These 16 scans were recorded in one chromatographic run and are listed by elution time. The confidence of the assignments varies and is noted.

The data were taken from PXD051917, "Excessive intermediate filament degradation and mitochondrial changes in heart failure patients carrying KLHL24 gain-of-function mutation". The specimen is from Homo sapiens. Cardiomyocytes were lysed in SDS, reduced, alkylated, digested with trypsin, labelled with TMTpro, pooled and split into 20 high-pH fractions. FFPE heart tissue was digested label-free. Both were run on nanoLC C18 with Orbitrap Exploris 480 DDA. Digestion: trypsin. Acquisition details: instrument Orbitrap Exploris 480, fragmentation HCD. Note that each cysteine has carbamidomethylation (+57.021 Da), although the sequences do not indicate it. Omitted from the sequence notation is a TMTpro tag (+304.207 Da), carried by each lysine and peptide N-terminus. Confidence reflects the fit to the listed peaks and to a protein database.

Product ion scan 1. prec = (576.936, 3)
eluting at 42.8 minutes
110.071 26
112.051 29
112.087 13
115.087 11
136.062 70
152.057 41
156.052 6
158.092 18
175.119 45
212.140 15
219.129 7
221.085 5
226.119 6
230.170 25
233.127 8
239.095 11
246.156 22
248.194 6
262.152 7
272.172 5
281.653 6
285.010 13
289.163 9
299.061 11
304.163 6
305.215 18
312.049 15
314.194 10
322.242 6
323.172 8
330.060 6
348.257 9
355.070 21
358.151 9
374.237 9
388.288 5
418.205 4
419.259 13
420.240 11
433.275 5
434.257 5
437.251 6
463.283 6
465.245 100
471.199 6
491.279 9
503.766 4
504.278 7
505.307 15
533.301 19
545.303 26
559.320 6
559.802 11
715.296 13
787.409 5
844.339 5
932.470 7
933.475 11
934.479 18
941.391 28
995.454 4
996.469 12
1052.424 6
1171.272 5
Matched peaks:
ion	m/z
y1 +R	175.12
y3 +GG	289.16
y4 +E	418.21
y6 +HC	715.30
y6++	358.15
y7 +E	844.34
y8 +P	941.39
y8++	471.20
b1 +C	465.25
b4 +PPQ	787.41
y1-NH3	158.09
y9-NH3	1052.42
a1	437.25
PPQ internal	323.17
immonium H	110.07
immonium R-NH3	112.09
cleaved tag	305.22
Call: CPPQPEHCEGGR with an M+1 precursor
Confidence: 99%
Competing matches: none

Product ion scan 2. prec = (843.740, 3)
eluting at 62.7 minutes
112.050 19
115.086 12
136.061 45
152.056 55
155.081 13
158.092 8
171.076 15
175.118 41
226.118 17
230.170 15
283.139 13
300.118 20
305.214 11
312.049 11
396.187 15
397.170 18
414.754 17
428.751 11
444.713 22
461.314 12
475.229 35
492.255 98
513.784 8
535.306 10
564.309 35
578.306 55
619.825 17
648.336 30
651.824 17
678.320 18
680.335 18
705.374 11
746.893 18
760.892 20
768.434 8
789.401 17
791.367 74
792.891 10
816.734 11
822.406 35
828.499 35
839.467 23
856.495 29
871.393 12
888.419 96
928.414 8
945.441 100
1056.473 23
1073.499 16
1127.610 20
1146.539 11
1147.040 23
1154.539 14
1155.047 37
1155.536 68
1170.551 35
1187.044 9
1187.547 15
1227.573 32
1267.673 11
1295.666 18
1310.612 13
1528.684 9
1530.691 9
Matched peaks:
ion	m/z
y1 +R	175.12
y4 +P(ox)GF	492.26
y6 +GE	678.32
y7 +P(ox)	791.37
y7++	396.19
y8 +P	888.42
y8++	444.71
y9 +G	945.44
y10 +Q	1073.50
y11 +P	1170.55
y12 +G	1227.57
b1 +R	461.31
b6	856.50
b6++	428.75
b8++ +P(ox)G	513.78
b9++ +E	578.31
b10++ +M(ox)	651.82
b11++ +G	680.34
b13++ +PQ	792.89
y1-NH3	158.09
y4-NH3	475.23
y8-NH3	871.39
y9-NH3	928.41
y10-NH3	1056.47
y13-CH4SO	1310.61
b5-NH3	768.43
b6-NH3	839.47
b11-CH4SO	1295.67
a6	828.50
p-CH4SO+++	822.41
GP internal	155.08
P(ox)G internal	171.08
PQ internal	226.12
GPQ internal	283.14
P(ox)GE internal	300.12
PP(ox)GE internal	397.17
cleaved tag	305.21
Call: RGPP(ox)GAP(ox)GEM(ox)GPQGPP(ox)GEP(ox)GFR
Confidence: 70%
Competing matches: something else (30%)

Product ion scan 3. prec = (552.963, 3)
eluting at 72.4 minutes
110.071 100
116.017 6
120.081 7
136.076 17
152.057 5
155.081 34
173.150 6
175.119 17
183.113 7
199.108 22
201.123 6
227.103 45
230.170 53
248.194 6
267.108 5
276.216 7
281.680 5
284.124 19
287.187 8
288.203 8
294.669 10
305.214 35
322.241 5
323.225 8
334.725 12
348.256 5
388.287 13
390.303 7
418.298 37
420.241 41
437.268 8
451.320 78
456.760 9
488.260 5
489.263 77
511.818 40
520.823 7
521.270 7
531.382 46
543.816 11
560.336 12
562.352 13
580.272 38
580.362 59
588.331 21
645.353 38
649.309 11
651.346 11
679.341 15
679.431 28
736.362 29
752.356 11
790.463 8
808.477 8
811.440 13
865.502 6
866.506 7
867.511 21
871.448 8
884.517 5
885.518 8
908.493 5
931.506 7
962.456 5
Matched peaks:
ion	m/z
y1 +R	175.12
y9	811.44
y10 +P	908.49
b1 +D	420.24
b4 +GDG	649.31
cleaved tag	305.21
Call: DGDGVPGGGPLSPAR with an M+1 precursor
Confidence: 50%
Competing matches: something else (50%)

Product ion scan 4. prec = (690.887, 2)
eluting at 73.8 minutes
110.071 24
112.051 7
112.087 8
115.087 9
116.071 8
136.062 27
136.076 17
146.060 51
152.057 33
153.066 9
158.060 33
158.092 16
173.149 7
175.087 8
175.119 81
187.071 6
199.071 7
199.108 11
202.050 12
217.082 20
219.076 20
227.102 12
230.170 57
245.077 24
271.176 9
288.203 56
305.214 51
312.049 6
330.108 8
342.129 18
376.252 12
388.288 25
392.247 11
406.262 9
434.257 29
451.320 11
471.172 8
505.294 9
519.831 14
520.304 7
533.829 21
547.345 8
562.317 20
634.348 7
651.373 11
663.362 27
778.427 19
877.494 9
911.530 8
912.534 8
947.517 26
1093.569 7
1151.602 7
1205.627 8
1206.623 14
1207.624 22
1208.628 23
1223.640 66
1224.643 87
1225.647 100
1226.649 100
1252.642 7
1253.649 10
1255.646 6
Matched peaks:
ion	m/z
y1 +R	175.12
y2 +I	288.20
y9	947.52
b1 +Q(deam)	434.26
b2 +L	547.35
b5 +SSG	778.43
b6 +V	877.49
b8 +SE	1093.57
y1-NH3	158.09
y2-NH3	271.18
a1	406.26
immonium R-NH3	112.09
cleaved tag	305.21
Call: Q(deam)LSSGVSEIR
Confidence: 99%
Competing matches: none

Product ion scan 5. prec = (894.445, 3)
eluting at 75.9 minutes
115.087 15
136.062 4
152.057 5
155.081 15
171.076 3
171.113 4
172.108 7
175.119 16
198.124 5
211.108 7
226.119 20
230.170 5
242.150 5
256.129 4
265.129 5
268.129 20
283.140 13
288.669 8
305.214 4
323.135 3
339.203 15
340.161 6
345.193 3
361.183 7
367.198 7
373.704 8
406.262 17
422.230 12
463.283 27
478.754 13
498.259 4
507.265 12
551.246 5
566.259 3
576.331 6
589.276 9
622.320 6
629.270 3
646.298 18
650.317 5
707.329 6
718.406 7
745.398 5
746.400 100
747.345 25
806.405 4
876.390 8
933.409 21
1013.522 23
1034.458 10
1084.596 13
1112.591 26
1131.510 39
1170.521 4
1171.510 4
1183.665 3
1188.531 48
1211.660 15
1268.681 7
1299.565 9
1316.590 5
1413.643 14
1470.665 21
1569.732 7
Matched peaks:
ion	m/z
y1 +R	175.12
y3 +GE	361.18
y5 +PM	589.28
y6 +G	646.30
y7 +T	747.35
y8 +E	876.39
y9 +G	933.41
y10 +T	1034.46
y11 +P	1131.51
y11++	566.26
y12 +G	1188.53
y13 +Q	1316.59
y14 +P	1413.64
y14++	707.33
y15 +G	1470.67
y16 +V	1569.73
b1 +T	406.26
b2 +G	463.28
b3 +P(ox)	576.33
b5 +P(ox)G	746.40
b8 +PP(ox)G	1013.52
b9 +V	1112.59
b10 +V	1211.66
b11 +G	1268.68
y6-NH3	629.27
y12-H2O	1170.52
y12-NH3	1171.51
y13-NH3	1299.57
a5	718.41
a9	1084.60
a10	1183.67
GP internal	155.08
GP(ox) internal	171.08
PQ-CO internal	198.12
PP(ox) internal	211.11
PQ internal	226.12
GPT internal	256.13
P(ox)GP internal	268.13
GPQ internal	283.14
GPQG internal	340.16
PP(ox)GV internal	367.20
P(ox)P(ox)GPP(ox)G internal	551.25
cleaved tag	305.21
Call: TGP(ox)P(ox)GPP(ox)GVVGPQGPTGETGPMGER
Confidence: 75%
Competing matches: something else (25%)

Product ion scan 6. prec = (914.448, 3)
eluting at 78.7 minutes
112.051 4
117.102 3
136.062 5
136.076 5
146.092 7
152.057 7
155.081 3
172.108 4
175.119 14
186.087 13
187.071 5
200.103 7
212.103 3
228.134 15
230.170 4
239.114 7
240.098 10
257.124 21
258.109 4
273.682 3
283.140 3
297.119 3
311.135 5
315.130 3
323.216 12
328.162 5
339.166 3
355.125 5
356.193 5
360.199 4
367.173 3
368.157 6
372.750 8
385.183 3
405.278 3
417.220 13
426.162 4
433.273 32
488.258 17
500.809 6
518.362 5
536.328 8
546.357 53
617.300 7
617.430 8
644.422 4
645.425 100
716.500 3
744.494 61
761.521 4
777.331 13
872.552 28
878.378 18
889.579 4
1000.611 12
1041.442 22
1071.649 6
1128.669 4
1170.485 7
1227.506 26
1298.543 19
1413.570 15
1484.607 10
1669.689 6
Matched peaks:
ion	m/z
y1 +R	175.12
y3 +GQ	360.20
y4 +G	417.22
y5 +A	488.26
y6 +E	617.30
y7 +C	777.33
y8 +T	878.38
y9 +Y	1041.44
y10 +E	1170.49
y11 +G	1227.51
y12 +A	1298.54
y13 +D	1413.57
y14 +A	1484.61
y16 +GQ	1669.69
b1 +Q	433.27
b2 +L	546.36
b3 +V	645.43
b4 +V	744.49
b5 +Q	872.55
b6 +Q	1000.61
b7 +A	1071.65
b8 +G	1128.67
a1	405.28
a2	518.36
a3	617.43
a4	716.50
QA-CO internal	172.11
GQ internal	186.09
AD internal	187.07
QA internal	200.10
VQ internal	228.13
QQ internal	257.12
ADA internal	258.11
QAD internal	315.13
QQA internal	328.16
VQQ internal	356.19
QQAG internal	385.18
immonium Y	136.08
Call: QLVVQQAGQADAGEYTCEAGGQR with an M+1 precursor
Confidence: 99%
Competing matches: none

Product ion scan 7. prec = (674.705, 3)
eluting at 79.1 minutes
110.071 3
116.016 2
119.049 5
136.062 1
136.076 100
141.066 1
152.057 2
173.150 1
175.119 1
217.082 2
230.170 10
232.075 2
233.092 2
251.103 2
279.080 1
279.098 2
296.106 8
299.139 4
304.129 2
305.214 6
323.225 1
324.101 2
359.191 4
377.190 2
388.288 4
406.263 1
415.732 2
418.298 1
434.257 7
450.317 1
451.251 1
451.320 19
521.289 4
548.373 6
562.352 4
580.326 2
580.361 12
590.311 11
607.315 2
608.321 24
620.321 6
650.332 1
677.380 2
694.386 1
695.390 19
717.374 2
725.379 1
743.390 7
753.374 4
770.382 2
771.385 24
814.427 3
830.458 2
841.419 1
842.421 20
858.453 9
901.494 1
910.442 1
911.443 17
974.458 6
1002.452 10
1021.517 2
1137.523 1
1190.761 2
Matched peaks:
ion	m/z
y1 +K	451.32
y2 +P	548.37
b1 +E	434.26
b3 +AD	620.32
b4 +P	717.37
b5 +L	830.46
b6 +A	901.49
a1	406.26
cleaved tag	305.21
Call: EADPLAASEASQPK
Confidence: 90%
Competing matches: none

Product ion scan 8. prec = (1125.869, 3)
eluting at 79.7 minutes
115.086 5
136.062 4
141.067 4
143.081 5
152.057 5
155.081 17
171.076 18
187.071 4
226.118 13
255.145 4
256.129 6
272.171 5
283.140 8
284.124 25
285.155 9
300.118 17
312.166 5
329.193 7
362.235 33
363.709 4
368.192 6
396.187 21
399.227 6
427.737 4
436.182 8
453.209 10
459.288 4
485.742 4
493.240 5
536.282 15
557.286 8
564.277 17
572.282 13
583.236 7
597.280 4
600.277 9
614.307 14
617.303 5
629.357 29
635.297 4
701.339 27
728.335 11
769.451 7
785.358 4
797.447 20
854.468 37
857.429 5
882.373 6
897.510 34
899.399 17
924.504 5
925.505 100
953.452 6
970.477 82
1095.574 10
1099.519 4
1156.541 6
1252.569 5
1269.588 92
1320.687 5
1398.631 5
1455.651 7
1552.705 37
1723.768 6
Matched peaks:
ion	m/z
y2 +PR	272.17
y3 +G	329.19
y5 +PM	557.29
y6 +G	614.31
y7 +S	701.34
y9 +GV	857.43
y10 +P(ox)	970.48
y10++	485.74
y11 +E	1099.52
y12 +G	1156.54
y13 +P(ox)	1269.59
y13++	635.30
y14 +E	1398.63
y15 +G	1455.65
y15++	728.34
y16 +P	1552.71
y18 +GN	1723.77
b1 +G	362.24
b2 +P	459.29
b4 +P(ox)G	629.36
b6 +PA	797.45
b7 +G	854.47
b8 +A	925.51
b10 +P(ox)G	1095.57
b12 +PQ	1320.69
y2-NH3	255.15
y3-NH3	312.17
y6-NH3	597.28
y10-NH3	953.45
y13-NH3	1252.57
a6	769.45
a8	897.51
P(ox)G-CO internal	143.08
GP internal	155.08
P(ox)G internal	171.08
GE internal	187.07
PQ internal	226.12
GPQ internal	283.14
PGE internal	284.12
GEP(ox) internal	300.12
P(ox)GPQ internal	396.19
P(ox)GPQG internal	453.21
PP(ox)GPAG internal	493.24
PGEP(ox)GE internal	583.24
P(ox)GPQGF internal	600.28
Call: GPP(ox)GPAGAP(ox)GPQGFQGNPGEP(ox)GEP(ox)GVSGPMGPR
Confidence: 70%
Competing matches: something else (30%)

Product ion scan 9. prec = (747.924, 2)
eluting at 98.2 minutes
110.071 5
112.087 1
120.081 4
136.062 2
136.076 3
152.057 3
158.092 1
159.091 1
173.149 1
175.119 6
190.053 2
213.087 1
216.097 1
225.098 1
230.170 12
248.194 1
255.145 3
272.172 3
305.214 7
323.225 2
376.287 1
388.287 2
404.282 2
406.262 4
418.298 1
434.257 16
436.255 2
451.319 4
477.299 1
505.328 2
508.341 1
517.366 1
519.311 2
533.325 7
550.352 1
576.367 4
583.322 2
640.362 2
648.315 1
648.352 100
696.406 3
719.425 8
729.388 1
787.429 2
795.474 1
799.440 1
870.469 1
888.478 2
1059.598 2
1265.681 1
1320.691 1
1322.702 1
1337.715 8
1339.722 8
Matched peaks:
ion	m/z
y1 +R	175.12
y2 +P	272.17
y7	799.44
y9 +FI	1059.60
b1 +M	436.26
b2 +F	583.32
b3 +I	696.41
b4 +V	795.47
y1-NH3	158.09
y2-NH3	255.15
immonium R-NH3	112.09
immonium F	120.08
cleaved tag	305.21
Call: MFIVNTNVPR
Confidence: 85%
Competing matches: something else (15%)

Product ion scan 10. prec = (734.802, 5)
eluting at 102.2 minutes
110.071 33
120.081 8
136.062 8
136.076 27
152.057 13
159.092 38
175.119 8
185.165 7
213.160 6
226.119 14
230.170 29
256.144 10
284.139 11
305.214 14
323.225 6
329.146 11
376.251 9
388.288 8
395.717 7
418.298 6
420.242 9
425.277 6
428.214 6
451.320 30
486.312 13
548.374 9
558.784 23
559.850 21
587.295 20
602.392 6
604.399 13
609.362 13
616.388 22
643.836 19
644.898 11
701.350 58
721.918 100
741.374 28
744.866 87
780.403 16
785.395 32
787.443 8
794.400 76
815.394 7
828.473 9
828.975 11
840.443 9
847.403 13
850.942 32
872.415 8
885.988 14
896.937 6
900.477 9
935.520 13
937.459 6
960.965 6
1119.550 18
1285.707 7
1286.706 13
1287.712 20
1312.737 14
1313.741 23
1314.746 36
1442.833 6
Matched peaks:
ion	m/z
y1 +K	451.32
y4++ +RLE	425.28
y8++	609.36
y10 +PQ	1442.83
y10++	721.92
y12++ +NV	828.47
y13++ +D	885.99
y14++ +V	935.52
b1 +D	420.24
b7++	558.78
b8++ +G	587.30
b9++ +I	643.84
b10++ +D	701.35
b11++ +S	744.87
b12++ +V	794.40
b13++ +I	850.94
b14++ +V	900.48
b12-H2O++	785.40
VI-CO internal	185.17
VI internal	213.16
PQ internal	226.12
QEA internal	329.15
VVDN internal	428.21
cleaved tag	305.21
y12++ M+1	828.98
Call: DRPQEADGIDSVIVVDNVPQVGPDRLEK with an M+1 precursor
Confidence: 99%
Competing matches: none

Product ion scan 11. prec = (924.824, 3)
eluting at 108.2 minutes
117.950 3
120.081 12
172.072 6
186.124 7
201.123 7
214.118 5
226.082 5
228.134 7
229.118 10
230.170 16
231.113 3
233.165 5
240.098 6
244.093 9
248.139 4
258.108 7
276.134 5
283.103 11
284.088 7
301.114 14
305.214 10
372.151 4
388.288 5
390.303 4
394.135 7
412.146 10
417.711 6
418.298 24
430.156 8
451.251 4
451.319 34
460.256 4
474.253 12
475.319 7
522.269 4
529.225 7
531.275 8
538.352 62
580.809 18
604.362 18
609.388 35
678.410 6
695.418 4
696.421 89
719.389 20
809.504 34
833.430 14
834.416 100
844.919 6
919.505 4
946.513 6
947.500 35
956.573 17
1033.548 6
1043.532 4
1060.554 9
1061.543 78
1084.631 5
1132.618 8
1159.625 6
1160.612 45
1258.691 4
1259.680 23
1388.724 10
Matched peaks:
ion	m/z
y1 +K	451.32
y2 +S	538.35
y3 +A	609.39
y4 +S	696.42
y5 +I	809.50
y6 +F	956.57
y7 +Q	1084.63
b1 +L	418.30
b2 +G	475.32
b3 +E	604.36
b4 +D	719.39
b5 +N(deam)	834.42
b6 +I	947.50
b7 +N	1061.54
b8 +V	1160.61
b9 +V	1259.68
b10 +E	1388.72
y4-H2O	678.41
b7-H2O	1043.53
a1	390.30
a6	919.51
a7	1033.55
a8	1132.62
GN internal	172.07
NV-CO internal	186.12
IS internal	201.12
NV internal	214.12
NE-H2O internal	226.08
IN internal	228.13
N(deam)I internal	229.12
EQ-H2O internal	240.10
NE internal	244.09
QF-CO internal	248.14
EQ internal	258.11
QF internal	276.13
EGN-H2O internal	283.10
EGN internal	301.11
NEQ internal	372.15
EGNE internal	430.16
immonium F	120.08
cleaved tag	305.21
Call: LGEDN(deam)INVVEGNEQFISASK
Confidence: 99%
Competing matches: none

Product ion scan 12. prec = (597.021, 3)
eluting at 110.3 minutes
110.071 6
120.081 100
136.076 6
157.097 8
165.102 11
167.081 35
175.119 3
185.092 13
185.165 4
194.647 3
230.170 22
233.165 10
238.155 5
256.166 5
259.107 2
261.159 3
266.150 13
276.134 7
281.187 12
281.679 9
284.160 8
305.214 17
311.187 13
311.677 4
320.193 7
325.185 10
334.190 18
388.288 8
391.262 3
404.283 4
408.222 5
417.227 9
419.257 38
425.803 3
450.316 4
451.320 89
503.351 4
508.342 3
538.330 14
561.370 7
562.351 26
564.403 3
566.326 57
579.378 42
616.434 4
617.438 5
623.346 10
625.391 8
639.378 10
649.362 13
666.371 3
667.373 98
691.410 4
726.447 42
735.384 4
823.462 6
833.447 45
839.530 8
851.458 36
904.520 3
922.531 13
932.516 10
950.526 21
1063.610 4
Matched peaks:
ion	m/z
y1 +K	451.32
y2 +Q	579.38
y3 +F	726.45
y4 +I	839.53
b1 +N	419.26
b2 +F	566.33
b3 +T	667.37
b5 +PS	851.46
b6 +V	950.53
b7 +I	1063.61
y2-H2O	561.37
y2-NH3	562.35
y2-NH3++	281.68
b3-H2O	649.36
b5-H2O	833.45
b6-H2O	932.52
a1	391.26
a2	538.33
a3	639.38
a5	823.46
a6	922.53
PS-CO internal	157.10
PS-H2O internal	167.08
PS internal	185.09
IF-CO internal	233.17
IF internal	261.16
PSV-H2O internal	266.15
FQ internal	276.13
PSV internal	284.16
immonium F	120.08
cleaved tag	305.21
Call: NFTPSVIFQK
Confidence: 99%
Competing matches: none

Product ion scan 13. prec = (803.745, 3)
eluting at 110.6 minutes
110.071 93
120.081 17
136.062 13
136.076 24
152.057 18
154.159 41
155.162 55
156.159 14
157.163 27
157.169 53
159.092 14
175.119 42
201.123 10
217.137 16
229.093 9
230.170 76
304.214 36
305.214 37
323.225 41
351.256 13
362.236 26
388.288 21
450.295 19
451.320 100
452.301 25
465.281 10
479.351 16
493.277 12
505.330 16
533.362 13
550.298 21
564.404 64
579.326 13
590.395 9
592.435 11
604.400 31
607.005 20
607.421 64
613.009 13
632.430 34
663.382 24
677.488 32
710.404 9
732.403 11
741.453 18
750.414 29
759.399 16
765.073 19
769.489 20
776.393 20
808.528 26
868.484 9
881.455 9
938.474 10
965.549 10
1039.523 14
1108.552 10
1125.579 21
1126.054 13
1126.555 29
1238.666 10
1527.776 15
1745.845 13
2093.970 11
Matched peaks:
ion	m/z
y1 +R	175.12
y2 +K	607.42
y2++	304.21
y5 +GWD	965.55
y6 +C	1125.58
y7 +I	1238.67
y10 +GTM	1527.78
y12 +SM	1745.85
b1 +G	362.24
b2 +M	493.28
b3 +G	550.30
b4 +L	663.38
b5 +S	750.41
b6 +M	881.46
b7 +G	938.47
b8 +T	1039.52
y2-NH3	590.40
y6-NH3	1108.55
b5-H2O	732.40
a2	465.28
immonium W	159.09
cleaved tag	305.21
Call: GMGLSMGTMICGWDKR with an M+1 precursor
Confidence: 99%
Competing matches: none

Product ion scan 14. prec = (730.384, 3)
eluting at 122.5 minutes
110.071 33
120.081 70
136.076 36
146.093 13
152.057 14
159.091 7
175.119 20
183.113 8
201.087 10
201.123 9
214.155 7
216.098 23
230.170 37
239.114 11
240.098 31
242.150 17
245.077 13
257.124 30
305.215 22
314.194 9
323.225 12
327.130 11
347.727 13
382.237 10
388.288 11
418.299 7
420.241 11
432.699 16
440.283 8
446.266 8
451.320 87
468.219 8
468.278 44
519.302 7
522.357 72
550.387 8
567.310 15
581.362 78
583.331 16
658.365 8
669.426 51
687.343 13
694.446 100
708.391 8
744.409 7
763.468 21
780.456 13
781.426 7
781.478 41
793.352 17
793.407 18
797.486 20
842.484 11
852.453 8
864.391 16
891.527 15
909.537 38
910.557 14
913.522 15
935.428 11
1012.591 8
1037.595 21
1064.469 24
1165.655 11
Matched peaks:
ion	m/z
y1 +R	175.12
y6	658.37
y8 +LA	842.48
y9 +A	913.52
y10 +V	1012.59
b1 +N(deam)	420.24
b4 +EED	793.35
b5 +A	864.39
b6 +A	935.43
b7 +E	1064.47
cleaved tag	305.22
Call: N(deam)EEDAAELVALAQAVNAR
Confidence: 90%
Competing matches: none

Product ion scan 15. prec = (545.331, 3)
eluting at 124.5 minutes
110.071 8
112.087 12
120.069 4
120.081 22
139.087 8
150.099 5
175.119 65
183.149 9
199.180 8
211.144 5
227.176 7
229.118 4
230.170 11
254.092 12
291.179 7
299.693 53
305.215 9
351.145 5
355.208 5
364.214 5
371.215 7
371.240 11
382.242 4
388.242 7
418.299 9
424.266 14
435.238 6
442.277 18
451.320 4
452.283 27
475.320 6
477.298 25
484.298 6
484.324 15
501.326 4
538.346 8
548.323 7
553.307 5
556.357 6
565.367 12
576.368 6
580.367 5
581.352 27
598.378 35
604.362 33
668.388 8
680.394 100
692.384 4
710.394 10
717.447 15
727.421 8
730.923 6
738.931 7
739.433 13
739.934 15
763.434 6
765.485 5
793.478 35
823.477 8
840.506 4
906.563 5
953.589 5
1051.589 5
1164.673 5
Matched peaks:
ion	m/z
y1 +R	175.12
y3 +GR	388.24
y4 +L	501.33
y5 +P	598.38
y5++	299.69
y6 +E	727.42
y6++	364.21
y7 +L	840.51
y8 +L	953.59
y8++	477.30
b1 +F	452.28
b2 +L	565.37
b3 +D	680.39
b4 +L	793.48
b5 +L	906.56
y3-NH3	371.22
y4-NH3	484.30
y5-NH3	581.35
y5-NH3++	291.18
y6-NH3	710.39
y6-H2O++	355.21
y7-NH3	823.48
y9-NH3	1051.59
y10-NH3	1164.67
a4	765.49
PL-CO internal	183.15
LL-CO internal	199.18
PL internal	211.14
LL internal	227.18
LD internal	229.12
PLGR internal	424.27
immonium R-NH3	112.09
immonium F	120.08
cleaved tag	305.22
Call: FLDLLEPLGRR with an M+1 precursor
Confidence: 99%
Competing matches: none

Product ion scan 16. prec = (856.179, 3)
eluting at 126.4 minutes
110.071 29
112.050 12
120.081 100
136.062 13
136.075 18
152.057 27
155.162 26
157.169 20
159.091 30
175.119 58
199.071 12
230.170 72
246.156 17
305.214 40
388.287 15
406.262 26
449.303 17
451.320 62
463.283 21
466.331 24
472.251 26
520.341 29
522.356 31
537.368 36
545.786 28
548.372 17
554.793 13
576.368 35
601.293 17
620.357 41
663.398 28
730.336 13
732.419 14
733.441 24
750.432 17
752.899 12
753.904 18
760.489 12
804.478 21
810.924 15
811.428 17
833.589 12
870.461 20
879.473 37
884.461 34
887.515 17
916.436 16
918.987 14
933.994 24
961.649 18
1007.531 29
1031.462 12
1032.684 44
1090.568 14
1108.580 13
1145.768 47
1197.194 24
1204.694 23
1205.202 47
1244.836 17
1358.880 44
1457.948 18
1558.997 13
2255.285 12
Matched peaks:
ion	m/z
y1 +R	175.12
y4 +ILK	833.59
y5 +Q	961.65
y6 +A	1032.68
y7 +L	1145.77
y8 +V	1244.84
y9 +N	1358.88
y10 +V	1457.95
y11 +T	1559.00
b1 +T	406.26
b2 +G	463.28
b3 +L	576.37
b4 +S	663.40
b5 +S	750.43
b6 +E	879.47
b7 +Q	1007.53
b8 +T	1108.58
b5-H2O	732.42
b8-H2O	1090.57
a3	548.37
cleaved tag	305.21
Call: TGLSSEQTVNVLAQILKR with an M+1 precursor
Confidence: 99%
Competing matches: none